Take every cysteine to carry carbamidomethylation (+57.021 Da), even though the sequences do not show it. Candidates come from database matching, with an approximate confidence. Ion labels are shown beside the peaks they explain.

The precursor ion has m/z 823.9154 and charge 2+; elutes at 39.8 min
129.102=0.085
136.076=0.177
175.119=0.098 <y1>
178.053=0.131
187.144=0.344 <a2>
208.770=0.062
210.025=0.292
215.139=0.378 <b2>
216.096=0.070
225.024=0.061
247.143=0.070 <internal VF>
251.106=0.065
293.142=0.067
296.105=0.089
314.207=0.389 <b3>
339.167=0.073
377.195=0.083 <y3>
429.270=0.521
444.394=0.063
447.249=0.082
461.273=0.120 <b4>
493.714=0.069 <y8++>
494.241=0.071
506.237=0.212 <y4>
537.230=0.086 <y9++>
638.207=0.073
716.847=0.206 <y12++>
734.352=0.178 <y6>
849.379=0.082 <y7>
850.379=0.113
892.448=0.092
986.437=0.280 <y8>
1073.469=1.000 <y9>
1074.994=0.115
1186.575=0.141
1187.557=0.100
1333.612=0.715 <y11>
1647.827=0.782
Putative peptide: TIVFISHDLDEAMR
ID confidence: high, 99%
Other possibilities: none
Modifications: none
Theoretical neutral mass: 1645.8134 Da
Mass error: +1.7 ppm
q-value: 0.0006

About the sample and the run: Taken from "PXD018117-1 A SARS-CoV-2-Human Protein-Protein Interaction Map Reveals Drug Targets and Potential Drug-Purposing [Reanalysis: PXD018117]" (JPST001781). Affinity-purification mass spectrometry was used to map physical interactions between 26 SARS-CoV-2 proteins, used as baits, and human host proteins in cultured human cells, to find druggable host factors. Protein cleavage by trypsin. The instrument in this experiment was Q Exactive Plus.